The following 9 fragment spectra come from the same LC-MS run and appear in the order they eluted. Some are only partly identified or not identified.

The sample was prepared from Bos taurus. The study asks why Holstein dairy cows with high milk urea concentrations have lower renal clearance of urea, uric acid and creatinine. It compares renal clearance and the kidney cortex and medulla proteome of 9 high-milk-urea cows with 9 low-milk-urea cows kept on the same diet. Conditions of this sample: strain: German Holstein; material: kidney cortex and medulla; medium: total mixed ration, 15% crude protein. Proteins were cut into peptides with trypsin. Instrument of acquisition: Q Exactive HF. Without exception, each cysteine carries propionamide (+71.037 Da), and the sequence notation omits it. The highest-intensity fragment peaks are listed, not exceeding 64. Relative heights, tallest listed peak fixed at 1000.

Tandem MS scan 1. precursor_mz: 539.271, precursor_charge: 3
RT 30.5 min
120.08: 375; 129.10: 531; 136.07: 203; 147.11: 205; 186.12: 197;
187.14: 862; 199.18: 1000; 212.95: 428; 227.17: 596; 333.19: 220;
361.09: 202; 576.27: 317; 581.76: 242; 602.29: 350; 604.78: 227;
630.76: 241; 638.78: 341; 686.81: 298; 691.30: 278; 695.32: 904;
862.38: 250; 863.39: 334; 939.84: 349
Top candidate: LLLNNKDNN[Deamidated]GGEASR
Estimated confidence: 85%
Next best: none found
Precursor neutral mass: 1614.791 Da
Identified fragments:
120.08: 375 [n/a]; 129.10: 531 [n/a]; 136.07: 203 [n/a]; 147.11: 205 [n/a]; 186.12: 197 [n/a];
187.14: 862 [n/a]; 199.18: 1000 [a(2)]; 212.95: 428 [n/a]; 227.17: 596 [b(2)]; 333.19: 220 [y(3)];
361.09: 202 [n/a]; 576.27: 317 [y(6)]; 581.76: 242 [y(11) 2+]; 602.29: 350 [n/a]; 604.78: 227 [n/a];
630.76: 241 [n/a]; 638.78: 341 [y(12) 2+]; 686.81: 298 [y(13)-NH3 2+]; 691.30: 278 [y(7)]; 695.32: 904 [y(13) 2+];
862.38: 250 [n/a]; 863.39: 334 [n/a]; 939.84: 349 [n/a]

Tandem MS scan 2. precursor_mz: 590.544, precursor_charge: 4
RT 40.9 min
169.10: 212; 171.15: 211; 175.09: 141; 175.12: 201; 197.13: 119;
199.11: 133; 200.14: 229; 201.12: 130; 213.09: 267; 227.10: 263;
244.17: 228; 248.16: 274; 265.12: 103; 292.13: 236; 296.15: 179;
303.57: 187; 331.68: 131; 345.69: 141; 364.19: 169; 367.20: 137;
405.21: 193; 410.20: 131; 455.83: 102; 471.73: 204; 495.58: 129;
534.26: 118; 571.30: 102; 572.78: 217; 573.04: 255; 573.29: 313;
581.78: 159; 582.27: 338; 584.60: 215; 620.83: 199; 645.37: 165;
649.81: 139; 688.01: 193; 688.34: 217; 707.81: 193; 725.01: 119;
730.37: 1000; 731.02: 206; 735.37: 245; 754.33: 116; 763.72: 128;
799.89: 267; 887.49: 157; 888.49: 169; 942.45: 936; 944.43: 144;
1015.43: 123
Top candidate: APELGHGVEGGN[Deamidated]VAKPDPEVTER
Estimated confidence: 85%
Next best: none found
Precursor neutral mass: 2358.147 Da
Identified fragments:
169.10: 212 [b(2)]; 171.15: 211 [n/a]; 175.09: 141 [n/a]; 175.12: 201 [y(1)]; 197.13: 119 [n/a];
199.11: 133 [n/a]; 200.14: 229 [n/a]; 201.12: 130 [n/a]; 213.09: 267 [n/a]; 227.10: 263 [n/a];
244.17: 228 [n/a]; 248.16: 274 [n/a]; 265.12: 103 [n/a]; 292.13: 236 [n/a]; 296.15: 179 [n/a];
303.57: 187 [n/a]; 331.68: 131 [n/a]; 345.69: 141 [n/a]; 364.19: 169 [n/a]; 367.20: 137 [n/a];
405.21: 193 [y(3)]; 410.20: 131 [n/a]; 455.83: 102 [n/a]; 471.73: 204 [y(8) 2+]; 495.58: 129 [n/a];
534.26: 118 [n/a]; 571.30: 102 [y(10) 2+]; 572.78: 217 [y(22) 4+]; 573.04: 255 [y(22) 4+ iso1]; 573.29: 313 [y(22) 4+ iso2];
581.78: 159 [n/a]; 582.27: 338 [n/a]; 584.60: 215 [n/a]; 620.83: 199 [y(11) 2+]; 645.37: 165 [n/a];
649.81: 139 [n/a]; 688.01: 193 [y(20) 3+]; 688.34: 217 [n/a]; 707.81: 193 [n/a]; 725.01: 119 [n/a];
730.37: 1000 [y(6)]; 731.02: 206 [y(21) 3+]; 735.37: 245 [y(14) 2+]; 754.33: 116 [n/a]; 763.72: 128 [n/a];
799.89: 267 [y(15) 2+]; 887.49: 157 [n/a]; 888.49: 169 [n/a]; 942.45: 936 [y(8)]; 944.43: 144 [n/a];
1015.43: 123 [n/a]

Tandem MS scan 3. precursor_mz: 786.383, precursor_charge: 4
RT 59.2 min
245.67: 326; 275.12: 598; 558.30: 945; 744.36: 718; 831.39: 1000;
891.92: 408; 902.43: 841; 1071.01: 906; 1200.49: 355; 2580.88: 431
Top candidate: HHPLSELEKEPPESTAGTAEVASGEGPTGAR selected as M+1
Estimated confidence: 60%
Next best: none found
Precursor neutral mass: 3141.503 Da (M+1 peak)
Identified fragments:
245.67: 326 [n/a]; 275.12: 598 [b(2)]; 558.30: 945 [y(6)]; 744.36: 718 [y(8)]; 831.39: 1000 [y(9)];
891.92: 408 [n/a]; 902.43: 841 [y(10)]; 1071.01: 906 [b(20) 2+]; 1200.49: 355 [n/a]; 2580.88: 431 [n/a]

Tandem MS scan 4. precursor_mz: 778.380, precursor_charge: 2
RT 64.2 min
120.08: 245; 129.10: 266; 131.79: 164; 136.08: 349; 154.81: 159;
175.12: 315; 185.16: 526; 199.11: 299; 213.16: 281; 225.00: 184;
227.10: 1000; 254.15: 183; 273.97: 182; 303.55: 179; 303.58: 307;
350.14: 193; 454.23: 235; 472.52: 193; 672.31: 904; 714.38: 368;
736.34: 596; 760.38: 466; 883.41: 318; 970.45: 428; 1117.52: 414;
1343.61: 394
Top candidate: LVPEFSFGSGSCVR
Estimated confidence: 90%
Next best: none found
Precursor neutral mass: 1554.745 Da
Identified fragments:
120.08: 245 [F immonium]; 129.10: 266 [n/a]; 131.79: 164 [n/a]; 136.08: 349 [n/a]; 154.81: 159 [n/a];
175.12: 315 [y(1)]; 185.16: 526 [a(2)]; 199.11: 299 [int PE-CO]; 213.16: 281 [b(2)]; 225.00: 184 [n/a];
227.10: 1000 [int PE]; 254.15: 183 [n/a]; 273.97: 182 [n/a]; 303.55: 179 [n/a]; 303.58: 307 [n/a];
350.14: 193 [n/a]; 454.23: 235 [n/a]; 472.52: 193 [n/a]; 672.31: 904 [y(12) 2+]; 714.38: 368 [n/a];
736.34: 596 [y(7)]; 760.38: 466 [n/a]; 883.41: 318 [y(8)]; 970.45: 428 [y(9)]; 1117.52: 414 [y(10)];
1343.61: 394 [y(12)]

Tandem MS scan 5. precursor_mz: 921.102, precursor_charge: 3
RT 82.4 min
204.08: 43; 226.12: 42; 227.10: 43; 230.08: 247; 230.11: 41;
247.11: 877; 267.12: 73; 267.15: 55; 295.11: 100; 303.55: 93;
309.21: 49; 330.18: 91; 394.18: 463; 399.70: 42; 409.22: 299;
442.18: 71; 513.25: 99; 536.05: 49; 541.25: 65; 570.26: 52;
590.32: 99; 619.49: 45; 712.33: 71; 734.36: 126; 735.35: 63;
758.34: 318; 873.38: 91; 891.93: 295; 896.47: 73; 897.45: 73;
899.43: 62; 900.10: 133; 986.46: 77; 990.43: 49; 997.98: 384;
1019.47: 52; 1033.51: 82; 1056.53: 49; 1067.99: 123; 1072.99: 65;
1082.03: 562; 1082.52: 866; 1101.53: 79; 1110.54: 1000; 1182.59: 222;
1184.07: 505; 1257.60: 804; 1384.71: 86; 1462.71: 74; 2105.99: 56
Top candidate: VM[Oxidation]FFGPAPDSLDREPVLDSFDFSR selected as M+1
Estimated confidence: 99%
Next best: none found
Precursor neutral mass: 2760.284 Da (M+1 peak)
Identified fragments:
204.08: 43 [n/a]; 226.12: 42 [int GPA]; 227.10: 43 [n/a]; 230.08: 247 [n/a]; 230.11: 41 [n/a];
247.11: 877 [b(2)]; 267.12: 73 [int M[Oxidation]F-CO]; 267.15: 55 [n/a]; 295.11: 100 [int M[Oxidation]F]; 303.55: 93 [n/a];
309.21: 49 [n/a]; 330.18: 91 [b(3)-CH4SO]; 394.18: 463 [b(3)]; 399.70: 42 [n/a]; 409.22: 299 [y(3)];
442.18: 71 [int M[Oxidation]FF]; 513.25: 99 [a(4)]; 536.05: 49 [n/a]; 541.25: 65 [b(4)]; 570.26: 52 [n/a];
590.32: 99 [n/a]; 619.49: 45 [n/a]; 712.33: 71 [n/a]; 734.36: 126 [y(12) 2+]; 735.35: 63 [n/a];
758.34: 318 [y(6)]; 873.38: 91 [y(7)]; 891.93: 295 [y(15) 2+]; 896.47: 73 [n/a]; 897.45: 73 [n/a];
899.43: 62 [n/a]; 900.10: 133 [n/a]; 986.46: 77 [y(8)]; 990.43: 49 [n/a]; 997.98: 384 [y(17) 2+];
1019.47: 52 [n/a]; 1033.51: 82 [y(18) 2+]; 1056.53: 49 [n/a]; 1067.99: 123 [n/a]; 1072.99: 65 [n/a];
1082.03: 562 [y(19) 2+]; 1082.52: 866 [y(19) 2+ iso1]; 1101.53: 79 [y(20)-H2O 2+]; 1110.54: 1000 [y(20) 2+]; 1182.59: 222 [y(10)];
1184.07: 505 [y(21) 2+]; 1257.60: 804 [y(22) 2+]; 1384.71: 86 [n/a]; 1462.71: 74 [n/a]; 2105.99: 56 [n/a]

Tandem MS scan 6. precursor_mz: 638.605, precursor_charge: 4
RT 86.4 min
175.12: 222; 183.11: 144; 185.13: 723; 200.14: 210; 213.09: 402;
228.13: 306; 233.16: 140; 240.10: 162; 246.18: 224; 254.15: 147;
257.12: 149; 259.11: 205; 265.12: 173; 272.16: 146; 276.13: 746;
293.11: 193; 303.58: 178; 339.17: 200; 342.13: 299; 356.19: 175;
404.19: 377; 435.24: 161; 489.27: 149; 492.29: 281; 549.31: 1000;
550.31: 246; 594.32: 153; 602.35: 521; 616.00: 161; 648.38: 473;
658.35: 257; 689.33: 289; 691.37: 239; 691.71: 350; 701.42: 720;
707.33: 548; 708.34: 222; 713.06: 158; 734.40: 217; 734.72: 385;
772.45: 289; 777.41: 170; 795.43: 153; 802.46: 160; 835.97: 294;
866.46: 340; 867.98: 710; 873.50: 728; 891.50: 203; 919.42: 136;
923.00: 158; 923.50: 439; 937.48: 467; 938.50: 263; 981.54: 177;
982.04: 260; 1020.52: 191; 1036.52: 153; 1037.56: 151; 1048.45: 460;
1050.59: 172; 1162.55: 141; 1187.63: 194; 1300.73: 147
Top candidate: ALFQQVQPTHVIHLAAM[Oxidation]VGGLFR selected as M+2
Estimated confidence: 98%
Next best: none found
Precursor neutral mass: 2550.391 Da (M+2 peak)
Identified fragments:
175.12: 222 [y(1)]; 183.11: 144 [n/a]; 185.13: 723 [b(2)]; 200.14: 210 [n/a]; 213.09: 402 [n/a];
228.13: 306 [int GGL]; 233.16: 140 [n/a]; 240.10: 162 [n/a]; 246.18: 224 [n/a]; 254.15: 147 [n/a];
257.12: 149 [n/a]; 259.11: 205 [n/a]; 265.12: 173 [n/a]; 272.16: 146 [n/a]; 276.13: 746 [n/a];
293.11: 193 [n/a]; 303.58: 178 [n/a]; 339.17: 200 [n/a]; 342.13: 299 [n/a]; 356.19: 175 [int QQV];
404.19: 377 [int FQQ]; 435.24: 161 [n/a]; 489.27: 149 [n/a]; 492.29: 281 [y(4)]; 549.31: 1000 [y(5)];
550.31: 246 [n/a]; 594.32: 153 [y(11) 2+]; 602.35: 521 [n/a]; 616.00: 161 [n/a]; 648.38: 473 [y(6)];
658.35: 257 [n/a]; 689.33: 289 [n/a]; 691.37: 239 [n/a]; 691.71: 350 [n/a]; 701.42: 720 [n/a];
707.33: 548 [n/a]; 708.34: 222 [n/a]; 713.06: 158 [n/a]; 734.40: 217 [n/a]; 734.72: 385 [n/a];
772.45: 289 [n/a]; 777.41: 170 [n/a]; 795.43: 153 [y(7)]; 802.46: 160 [y(8)-CH4SO]; 835.97: 294 [n/a];
866.46: 340 [y(8)]; 867.98: 710 [y(16) 2+]; 873.50: 728 [y(9)-CH4SO]; 891.50: 203 [n/a]; 919.42: 136 [n/a];
923.00: 158 [y(17)-H2O 2+]; 923.50: 439 [y(17)-NH3 2+]; 937.48: 467 [y(9)]; 938.50: 263 [n/a]; 981.54: 177 [y(18) 2+];
982.04: 260 [y(18) 2+ iso1]; 1020.52: 191 [n/a]; 1036.52: 153 [n/a]; 1037.56: 151 [n/a]; 1048.45: 460 [n/a];
1050.59: 172 [y(10)]; 1162.55: 141 [n/a]; 1187.63: 194 [y(11)]; 1300.73: 147 [y(12)]

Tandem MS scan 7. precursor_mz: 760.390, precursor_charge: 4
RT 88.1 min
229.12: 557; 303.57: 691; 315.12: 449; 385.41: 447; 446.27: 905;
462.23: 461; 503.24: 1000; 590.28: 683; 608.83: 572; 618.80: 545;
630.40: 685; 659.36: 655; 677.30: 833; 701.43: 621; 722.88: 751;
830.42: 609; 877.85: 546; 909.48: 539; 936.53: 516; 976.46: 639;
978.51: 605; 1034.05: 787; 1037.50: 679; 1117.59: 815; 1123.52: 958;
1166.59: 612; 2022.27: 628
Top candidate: HPAGQQLDEFLQLAVDKVEAGLSSGPCR selected as M+2
Estimated confidence: 60%
Next best: none found
Precursor neutral mass: 3037.531 Da (M+2 peak)
Identified fragments:
229.12: 557 [n/a]; 303.57: 691 [n/a]; 315.12: 449 [n/a]; 385.41: 447 [n/a]; 446.27: 905 [n/a];
462.23: 461 [n/a]; 503.24: 1000 [y(4)]; 590.28: 683 [y(5)]; 608.83: 572 [n/a]; 618.80: 545 [b(11) 2+];
630.40: 685 [n/a]; 659.36: 655 [n/a]; 677.30: 833 [y(6)]; 701.43: 621 [n/a]; 722.88: 751 [n/a];
830.42: 609 [n/a]; 877.85: 546 [n/a]; 909.48: 539 [n/a]; 936.53: 516 [n/a]; 976.46: 639 [b(9)];
978.51: 605 [n/a]; 1034.05: 787 [n/a]; 1037.50: 679 [n/a]; 1117.59: 815 [n/a]; 1123.52: 958 [b(10)];
1166.59: 612 [n/a]; 2022.27: 628 [n/a]

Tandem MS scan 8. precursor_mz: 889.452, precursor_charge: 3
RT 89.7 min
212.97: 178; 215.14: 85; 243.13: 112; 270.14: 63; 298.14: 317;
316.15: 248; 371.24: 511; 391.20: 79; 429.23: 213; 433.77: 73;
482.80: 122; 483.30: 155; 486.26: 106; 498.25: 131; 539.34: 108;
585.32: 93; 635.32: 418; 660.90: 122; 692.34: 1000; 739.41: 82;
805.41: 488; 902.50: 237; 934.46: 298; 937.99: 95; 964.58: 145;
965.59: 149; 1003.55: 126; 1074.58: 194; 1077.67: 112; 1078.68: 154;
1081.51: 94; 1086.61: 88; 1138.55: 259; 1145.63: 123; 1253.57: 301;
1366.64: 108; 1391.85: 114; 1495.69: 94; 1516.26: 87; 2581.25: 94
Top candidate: DSLIQSLATQLELDGFELGPFSER selected as M+1
Estimated confidence: 98%
Next best: none found
Precursor neutral mass: 2665.334 Da (M+1 peak)
Identified fragments:
212.97: 178 [n/a]; 215.14: 85 [int LE-CO]; 243.13: 112 [int LE]; 270.14: 63 [n/a]; 298.14: 317 [b(3)-H2O];
316.15: 248 [b(3)]; 371.24: 511 [n/a]; 391.20: 79 [y(3)]; 429.23: 213 [b(4)]; 433.77: 73 [n/a];
482.80: 122 [n/a]; 483.30: 155 [n/a]; 486.26: 106 [n/a]; 498.25: 131 [n/a]; 539.34: 108 [n/a];
585.32: 93 [n/a]; 635.32: 418 [y(5)]; 660.90: 122 [n/a]; 692.34: 1000 [y(6)]; 739.41: 82 [b(7)-H2O];
805.41: 488 [y(7)]; 902.50: 237 [n/a]; 934.46: 298 [y(8)]; 937.99: 95 [n/a]; 964.58: 145 [n/a];
965.59: 149 [n/a]; 1003.55: 126 [n/a]; 1074.58: 194 [n/a]; 1077.67: 112 [n/a]; 1078.68: 154 [n/a];
1081.51: 94 [y(9)]; 1086.61: 88 [n/a]; 1138.55: 259 [y(10)]; 1145.63: 123 [n/a]; 1253.57: 301 [y(11)];
1366.64: 108 [y(12)]; 1391.85: 114 [n/a]; 1495.69: 94 [y(13)]; 1516.26: 87 [n/a]; 2581.25: 94 [n/a]

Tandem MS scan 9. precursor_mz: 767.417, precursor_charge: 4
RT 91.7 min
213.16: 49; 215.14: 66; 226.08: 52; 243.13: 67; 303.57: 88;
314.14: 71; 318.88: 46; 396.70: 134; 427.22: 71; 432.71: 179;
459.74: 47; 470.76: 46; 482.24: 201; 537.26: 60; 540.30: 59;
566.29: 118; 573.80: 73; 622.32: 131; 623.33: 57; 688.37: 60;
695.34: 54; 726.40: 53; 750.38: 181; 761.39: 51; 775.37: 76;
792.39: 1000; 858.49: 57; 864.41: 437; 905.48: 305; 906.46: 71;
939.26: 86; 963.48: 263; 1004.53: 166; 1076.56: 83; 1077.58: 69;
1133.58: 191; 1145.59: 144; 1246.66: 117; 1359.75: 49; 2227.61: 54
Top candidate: HLIEEQNVISVITETLLEVLPEYLDR selected as M+1
Estimated confidence: 99%
Next best: none found
Precursor neutral mass: 3065.639 Da (M+1 peak)
Identified fragments:
213.16: 49 [int VI]; 215.14: 66 [int IT]; 226.08: 52 [n/a]; 243.13: 67 [int IE]; 303.57: 88 [n/a];
314.14: 71 [n/a]; 318.88: 46 [n/a]; 396.70: 134 [y(6) 2+]; 427.22: 71 [n/a]; 432.71: 179 [b(7) 2+];
459.74: 47 [n/a]; 470.76: 46 [n/a]; 482.24: 201 [b(8) 2+]; 537.26: 60 [n/a]; 540.30: 59 [n/a];
566.29: 118 [y(4)]; 573.80: 73 [b(10)-NH3 2+]; 622.32: 131 [b(5)]; 623.33: 57 [b(11)-NH3 2+]; 688.37: 60 [b(12) 2+];
695.34: 54 [y(5)]; 726.40: 53 [n/a]; 750.38: 181 [b(6)]; 761.39: 51 [n/a]; 775.37: 76 [y(6)-NH3];
792.39: 1000 [y(6)]; 858.49: 57 [n/a]; 864.41: 437 [b(7)]; 905.48: 305 [y(7)]; 906.46: 71 [n/a];
939.26: 86 [n/a]; 963.48: 263 [b(8)]; 1004.53: 166 [y(8)]; 1076.56: 83 [b(9)]; 1077.58: 69 [n/a];
1133.58: 191 [y(9)]; 1145.59: 144 [b(10)-H2O]; 1246.66: 117 [y(10)]; 1359.75: 49 [y(11)]; 2227.61: 54 [n/a]